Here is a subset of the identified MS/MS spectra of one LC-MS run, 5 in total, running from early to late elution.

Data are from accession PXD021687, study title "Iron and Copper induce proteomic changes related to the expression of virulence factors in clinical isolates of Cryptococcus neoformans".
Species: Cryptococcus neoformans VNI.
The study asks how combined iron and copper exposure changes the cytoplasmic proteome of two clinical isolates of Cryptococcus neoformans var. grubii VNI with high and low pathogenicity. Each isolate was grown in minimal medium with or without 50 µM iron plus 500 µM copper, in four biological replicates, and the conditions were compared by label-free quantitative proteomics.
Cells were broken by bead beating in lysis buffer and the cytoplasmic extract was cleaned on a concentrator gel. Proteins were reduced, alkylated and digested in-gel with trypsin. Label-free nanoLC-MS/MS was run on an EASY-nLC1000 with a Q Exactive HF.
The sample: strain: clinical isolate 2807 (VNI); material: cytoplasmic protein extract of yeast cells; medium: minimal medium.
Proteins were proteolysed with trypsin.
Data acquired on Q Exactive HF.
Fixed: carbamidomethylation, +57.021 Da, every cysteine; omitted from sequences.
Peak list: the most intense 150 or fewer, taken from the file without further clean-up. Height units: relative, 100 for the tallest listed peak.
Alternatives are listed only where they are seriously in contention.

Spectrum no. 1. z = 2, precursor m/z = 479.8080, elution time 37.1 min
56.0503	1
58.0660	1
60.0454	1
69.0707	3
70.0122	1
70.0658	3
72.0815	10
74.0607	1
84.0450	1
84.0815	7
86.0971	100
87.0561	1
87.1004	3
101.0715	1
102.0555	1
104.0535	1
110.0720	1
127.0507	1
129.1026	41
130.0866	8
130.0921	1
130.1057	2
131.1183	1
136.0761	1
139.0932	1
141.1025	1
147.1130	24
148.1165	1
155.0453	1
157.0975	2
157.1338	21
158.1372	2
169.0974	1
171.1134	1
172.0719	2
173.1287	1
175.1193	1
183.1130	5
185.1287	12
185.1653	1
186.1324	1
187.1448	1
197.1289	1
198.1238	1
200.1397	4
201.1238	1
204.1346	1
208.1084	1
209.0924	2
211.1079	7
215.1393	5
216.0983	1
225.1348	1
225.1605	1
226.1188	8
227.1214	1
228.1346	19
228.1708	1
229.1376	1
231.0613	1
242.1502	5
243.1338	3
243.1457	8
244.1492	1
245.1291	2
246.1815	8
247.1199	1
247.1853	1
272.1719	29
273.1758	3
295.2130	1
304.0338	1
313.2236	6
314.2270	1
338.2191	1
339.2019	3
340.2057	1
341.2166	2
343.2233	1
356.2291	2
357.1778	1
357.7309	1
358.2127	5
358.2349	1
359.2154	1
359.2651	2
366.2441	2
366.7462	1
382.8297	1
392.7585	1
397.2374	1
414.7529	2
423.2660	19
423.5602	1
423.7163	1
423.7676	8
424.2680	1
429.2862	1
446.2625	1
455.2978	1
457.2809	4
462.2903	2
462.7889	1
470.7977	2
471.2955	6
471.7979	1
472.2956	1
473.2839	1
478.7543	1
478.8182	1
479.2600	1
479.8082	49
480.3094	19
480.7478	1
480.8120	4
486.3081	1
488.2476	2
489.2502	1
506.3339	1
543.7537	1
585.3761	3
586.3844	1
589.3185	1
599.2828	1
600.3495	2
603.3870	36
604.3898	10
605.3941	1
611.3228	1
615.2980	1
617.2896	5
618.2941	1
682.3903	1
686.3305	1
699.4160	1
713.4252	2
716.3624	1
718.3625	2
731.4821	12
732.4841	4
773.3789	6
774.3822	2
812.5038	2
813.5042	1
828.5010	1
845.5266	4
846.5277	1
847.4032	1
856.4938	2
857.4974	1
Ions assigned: y1 +K at 147.1130 | y2 +V at 246.1815 | y3 +I at 359.2651 | y4 +F at 506.3339 | y5 +P at 603.3870 | y6 +K at 731.4821 | y6(2+) at 366.2441 | y7 +N at 845.5266 | y7(2+) at 423.2660 | b2 +IN at 228.1346 | b3 +K at 356.2291 | b5 +PF at 600.3495 | b7 +IV at 812.5038 | y1-H2O at 129.1026 | y1-NH3 at 130.0866 | y2-H2O at 228.1708 | y6-NH3(2+) at 357.7309 | y7-NH3 at 828.5010 | y7-NH3(2+) at 414.7529 | b2-NH3 at 211.1079 | b3-H2O at 338.2191 | b3-NH3 at 339.2019 | a2 at 200.1397 | parent-H2O(2+) at 470.7977 | parent-NH3(2+) at 471.2955 | parent(2+) at 479.8082 | internal NK at 243.1457 | internal PF at 245.1291 | internal PFI at 358.2127 | internal PFIV at 457.2809 | internal KPFI at 486.3081 | Imm-P at 70.0658 | Imm-V at 72.0815 | Imm-K-NH3 at 84.0815 | Imm-L/I at 86.0971 | Imm-N at 87.0561 | Imm-L/I iso1 at 87.1004 | y1-H2O iso1 at 130.1057 | y1 iso1 at 148.1165 | b2 iso1 at 229.1376 | internal NK iso1 at 244.1492 | y2 iso1 at 247.1853 | b3-NH3 iso1 at 340.2057 | y6-NH3(2+) iso1 at 358.2349 | internal PFI iso1 at 359.2154 | y6(2+) iso1 at 366.7462 | y7(2+) iso1 at 423.7676 | y7(2+) iso2 at 424.2680 | parent-NH3(2+) iso1 at 471.7979 | parent-NH3(2+) iso2 at 472.2956 | parent(2+) iso1 at 480.3094 | parent(2+) iso2 at 480.8120 | y5 iso1 at 604.3898 | y5 iso2 at 605.3941 | y6 iso1 at 732.4841 | b7 iso1 at 813.5042 | y7 iso1 at 846.5277
Possible identities:
* INKPFIVK - very high
Monoisotopic mass: 957.6011 Da
Share of listed intensity explained: 71%
Bond coverage: 7 of 7
Order not fixed by the main ion series: none
Probable co-eluting peptide: ALGVETDPR/2 at m/z 479.25, with y1 at 175.1193 | b2 at 185.1287 | b3 at 242.1502 | y2 at 272.1719 | b4 at 341.2166 | y4 at 488.2476 | y5 at 617.2896 | y6 at 716.3624 | y7 at 773.3789

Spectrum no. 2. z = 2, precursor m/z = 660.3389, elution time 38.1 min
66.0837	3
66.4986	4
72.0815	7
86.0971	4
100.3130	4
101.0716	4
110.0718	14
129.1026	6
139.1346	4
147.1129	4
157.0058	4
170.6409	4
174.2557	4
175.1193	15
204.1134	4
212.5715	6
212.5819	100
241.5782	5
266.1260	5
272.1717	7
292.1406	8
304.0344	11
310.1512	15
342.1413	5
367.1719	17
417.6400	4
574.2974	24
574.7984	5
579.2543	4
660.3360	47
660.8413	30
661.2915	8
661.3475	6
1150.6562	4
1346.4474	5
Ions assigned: y1 +R at 175.1193 | y11(2+) at 574.2974 | b3 +ATH at 310.1512 | b4 +G at 367.1719 | b6 +PD at 579.2543 | b3-H2O at 292.1406 | parent(2+) at 660.3360 | Imm-L/I at 86.0971 | Imm-H at 110.0718 | y11(2+) iso1 at 574.7984 | parent(2+) iso1 at 660.8413 | parent(2+) iso2 at 661.3475
Possible identities:
* ATHGPDAGPLIDR - high
Monoisotopic mass: 1318.6630 Da
Share of listed intensity explained: 47%
Bond coverage: 5 of 12
Order not fixed by the main ion series: A1-T2, P5-D6, A7-D12

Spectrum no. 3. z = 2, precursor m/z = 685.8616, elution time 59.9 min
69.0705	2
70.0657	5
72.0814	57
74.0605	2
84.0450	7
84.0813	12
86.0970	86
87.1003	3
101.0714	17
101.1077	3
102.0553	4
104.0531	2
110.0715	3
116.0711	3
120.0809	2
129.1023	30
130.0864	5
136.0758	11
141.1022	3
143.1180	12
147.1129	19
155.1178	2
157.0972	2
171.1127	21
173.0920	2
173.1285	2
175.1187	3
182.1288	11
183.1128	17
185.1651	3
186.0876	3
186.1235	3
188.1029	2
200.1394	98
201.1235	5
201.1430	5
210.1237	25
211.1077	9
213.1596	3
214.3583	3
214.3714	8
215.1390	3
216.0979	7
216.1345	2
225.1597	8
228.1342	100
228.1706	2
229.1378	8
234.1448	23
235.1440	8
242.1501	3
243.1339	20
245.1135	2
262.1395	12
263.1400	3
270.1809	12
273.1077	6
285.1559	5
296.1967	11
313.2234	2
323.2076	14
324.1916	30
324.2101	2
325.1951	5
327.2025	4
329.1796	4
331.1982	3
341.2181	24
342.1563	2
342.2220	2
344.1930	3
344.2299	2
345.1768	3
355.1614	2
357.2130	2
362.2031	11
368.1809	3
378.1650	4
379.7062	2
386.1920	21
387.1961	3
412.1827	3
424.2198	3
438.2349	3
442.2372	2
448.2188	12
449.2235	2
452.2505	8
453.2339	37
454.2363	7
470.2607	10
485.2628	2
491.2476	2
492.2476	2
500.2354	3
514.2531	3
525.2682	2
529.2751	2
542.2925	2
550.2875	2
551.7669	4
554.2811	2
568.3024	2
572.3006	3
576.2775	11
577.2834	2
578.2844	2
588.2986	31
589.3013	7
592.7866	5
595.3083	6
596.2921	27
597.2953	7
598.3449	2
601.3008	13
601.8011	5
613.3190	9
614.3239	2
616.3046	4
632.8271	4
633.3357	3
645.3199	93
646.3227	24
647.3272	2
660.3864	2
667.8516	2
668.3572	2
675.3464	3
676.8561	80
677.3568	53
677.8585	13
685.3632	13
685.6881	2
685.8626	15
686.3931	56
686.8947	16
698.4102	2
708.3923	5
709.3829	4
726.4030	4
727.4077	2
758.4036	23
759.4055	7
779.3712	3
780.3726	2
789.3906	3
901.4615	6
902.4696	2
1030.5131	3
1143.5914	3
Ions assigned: y1 +R at 175.1187 | y4 +GDT at 448.2188 | y6 +GA at 576.2775 | y10 at 1030.5131 | y11 +L at 1143.5914 | y11(2+) at 572.3006 | b2 +LN at 228.1342 | b3 +L at 341.2181 | b2-H2O at 210.1237 | b2-NH3 at 211.1077 | b3-H2O at 323.2076 | b3-NH3 at 324.1916 | b4-NH3 at 438.2349 | a2 at 200.1394 | a3 at 313.2234 | parent-H2O(2+) at 676.8561 | parent(2+) at 685.8626 | internal GAG at 186.0876 | Imm-P at 70.0657 | Imm-T at 74.0605 | Imm-L/I at 86.0970 | Imm-L/I iso1 at 87.1003 | a2 iso1 at 201.1430 | b2 iso1 at 229.1378 | b3-H2O iso1 at 324.2101 | b3-NH3 iso1 at 325.1951 | b3 iso1 at 342.2220 | y4 iso1 at 449.2235 | y6 iso1 at 577.2834 | parent-H2O(2+) iso1 at 677.3568 | parent-H2O(2+) iso2 at 677.8585
Possible identities:
* LNLNPSRGAGDTR - high
Monoisotopic mass: 1369.7062 Da
Share of listed intensity explained: 39%
Bond coverage: 5 of 12
Order not fixed by the main ion series: L1-N2, N4-R7, G8-A9, G10-T12
Probable co-eluting peptide: GLVGQQNVQWDK/2 at m/z 686.35, with y1 at 147.1129 | b2 at 171.1127 | y2 at 262.1395 | b3 at 270.1809 | b4 at 327.2025 | y5 at 675.3464 | y6 at 789.3906

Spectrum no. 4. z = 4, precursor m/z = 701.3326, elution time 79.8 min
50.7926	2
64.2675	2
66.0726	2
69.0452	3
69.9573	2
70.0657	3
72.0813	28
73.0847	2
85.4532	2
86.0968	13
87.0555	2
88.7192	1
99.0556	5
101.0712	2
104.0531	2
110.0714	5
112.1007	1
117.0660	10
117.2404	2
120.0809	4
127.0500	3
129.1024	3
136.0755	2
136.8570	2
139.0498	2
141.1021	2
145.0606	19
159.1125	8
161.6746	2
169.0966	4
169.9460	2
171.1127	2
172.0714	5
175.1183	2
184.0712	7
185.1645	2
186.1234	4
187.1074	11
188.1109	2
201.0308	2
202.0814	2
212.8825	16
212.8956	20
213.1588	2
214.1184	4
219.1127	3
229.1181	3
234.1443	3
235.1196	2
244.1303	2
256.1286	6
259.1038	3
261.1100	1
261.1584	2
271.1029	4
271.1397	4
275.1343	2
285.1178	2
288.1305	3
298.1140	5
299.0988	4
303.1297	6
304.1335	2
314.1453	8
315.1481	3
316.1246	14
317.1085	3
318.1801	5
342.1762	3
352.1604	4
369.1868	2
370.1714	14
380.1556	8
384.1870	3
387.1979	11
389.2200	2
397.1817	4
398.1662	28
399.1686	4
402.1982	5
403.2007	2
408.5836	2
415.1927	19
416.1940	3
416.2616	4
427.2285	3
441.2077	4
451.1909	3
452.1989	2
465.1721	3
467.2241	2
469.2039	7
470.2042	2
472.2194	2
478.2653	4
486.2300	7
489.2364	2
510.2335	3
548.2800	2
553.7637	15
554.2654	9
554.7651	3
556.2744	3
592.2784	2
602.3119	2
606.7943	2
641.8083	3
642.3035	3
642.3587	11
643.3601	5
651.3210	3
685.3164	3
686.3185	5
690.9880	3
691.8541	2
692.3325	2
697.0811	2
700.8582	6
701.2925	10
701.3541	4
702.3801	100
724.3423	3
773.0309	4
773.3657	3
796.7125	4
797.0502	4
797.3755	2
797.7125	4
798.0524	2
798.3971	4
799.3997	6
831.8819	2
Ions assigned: y1 +R at 175.1183 | y4 +GAL at 416.2616 | y6 +PE at 642.3587 | y10(2+) at 553.7637 | y19(3+) at 690.9880 | y21(3+) +FV at 773.0309 | y22(3+) +A at 796.7125 | b2 +GS at 145.0606 | b3 +G at 202.0814 | b4 +N at 316.1246 | b5 +V at 415.1927 | b6 +A at 486.2300 | b2-H2O at 127.0500 | b3-H2O at 184.0712 | b4-H2O at 298.1140 | b4-NH3 at 299.0988 | b5-H2O at 397.1817 | b5-NH3 at 398.1662 | b6-NH3 at 469.2039 | b12-H2O(2+) at 592.2784 | a2 at 117.0660 | a4 at 288.1305 | a5 at 387.1979 | parent-NH3(4+) at 697.0811 | internal VA at 171.1127 | internal GN at 172.0714 | internal NV-CO at 186.1234 | internal NV at 214.1184 | internal AF at 219.1127 | internal PH at 235.1196 | internal SGN at 259.1038 | internal GNV at 271.1397 | internal VAF at 318.1801 | internal GNVA at 342.1762 | internal AFVA at 389.2200 | internal PHDD at 465.1721 | Imm-P at 70.0657 | Imm-V at 72.0813 | Imm-L/I at 86.0968 | Imm-N at 87.0555 | Imm-M at 104.0531 | Imm-H at 110.0714 | Imm-F at 120.0809 | Imm-V iso1 at 73.0847 | b5-NH3 iso1 at 399.1686 | b5 iso1 at 416.1940 | b6-NH3 iso1 at 470.2042 | y10(2+) iso1 at 554.2654 | y10(2+) iso2 at 554.7651 | y6 iso1 at 643.3601 | y21(3+) iso1 at 773.3657 | y22(3+) iso1 at 797.0502
Possible identities:
* GSGNVAFVAFHNAGHMVPHDDPEGALR - high
Monoisotopic mass: 2801.3092 Da
Share of listed intensity explained: 45%
Bond coverage: 10 of 26
Order not fixed by the main ion series: G1-S2, F7-V8, A9-V17, P18-D21, P22-E23, G24-L26

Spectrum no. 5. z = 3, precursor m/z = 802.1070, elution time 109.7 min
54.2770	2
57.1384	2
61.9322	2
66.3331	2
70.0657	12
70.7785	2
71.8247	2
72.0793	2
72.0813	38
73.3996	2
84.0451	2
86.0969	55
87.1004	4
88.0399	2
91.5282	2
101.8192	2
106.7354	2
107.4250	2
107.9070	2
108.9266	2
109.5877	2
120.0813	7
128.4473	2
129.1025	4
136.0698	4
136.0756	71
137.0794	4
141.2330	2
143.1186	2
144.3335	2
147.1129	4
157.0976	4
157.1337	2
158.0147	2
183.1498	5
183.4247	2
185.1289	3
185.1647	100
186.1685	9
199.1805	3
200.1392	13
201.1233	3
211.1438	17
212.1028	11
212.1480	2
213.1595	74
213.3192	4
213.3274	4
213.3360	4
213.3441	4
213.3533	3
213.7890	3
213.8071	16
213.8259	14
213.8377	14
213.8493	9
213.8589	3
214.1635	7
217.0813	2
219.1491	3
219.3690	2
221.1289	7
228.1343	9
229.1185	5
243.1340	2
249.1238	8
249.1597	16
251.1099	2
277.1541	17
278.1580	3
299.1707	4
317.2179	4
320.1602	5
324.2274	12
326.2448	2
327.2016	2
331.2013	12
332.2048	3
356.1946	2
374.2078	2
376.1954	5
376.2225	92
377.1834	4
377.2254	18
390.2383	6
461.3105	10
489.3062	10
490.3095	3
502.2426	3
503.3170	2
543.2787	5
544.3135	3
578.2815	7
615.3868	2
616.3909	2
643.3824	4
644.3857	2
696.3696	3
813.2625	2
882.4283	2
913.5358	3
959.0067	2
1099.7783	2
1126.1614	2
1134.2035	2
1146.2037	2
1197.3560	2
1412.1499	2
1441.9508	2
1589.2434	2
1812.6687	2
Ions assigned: y1 +K at 147.1129 | y3 +GI at 317.2179 | y5 +SV at 503.3170 | y9 at 913.5358 | b2 +VI at 213.1595 | b3 +Y at 376.2225 | b4 +L at 489.3062 | y1-H2O at 129.1025 | a2 at 185.1647 | a4 at 461.3105 | internal VG at 157.0976 | internal LA-CO at 157.1337 | internal LP-CO at 183.1498 | internal LA at 185.1289 | internal LP at 211.1438 | internal PN at 212.1028 | internal ES at 217.0813 | internal IY-CO at 249.1597 | internal IY at 277.1541 | internal YLP at 374.2078 | internal IYL at 390.2383 | Imm-P at 70.0657 | Imm-V at 72.0813 | Imm-E-H2O at 84.0451 | Imm-L/I at 86.0969 | Imm-Y at 136.0756 | Imm-L/I iso1 at 87.1004 | Imm-Y iso1 at 137.0794 | a2 iso1 at 186.1685 | internal LP iso1 at 212.1480 | internal IY iso1 at 278.1580 | b3 iso1 at 377.2254 | b4 iso1 at 490.3095
Possible identities:
* VIYLPNPTWGNHVPLAESVGIK - high
Monoisotopic mass: 2403.2951 Da
Share of listed intensity explained: 67%
Bond coverage: 7 of 21
Order not fixed by the main ion series: V1-I2, P5-V13, P14-E17, S18-V19, G20-I21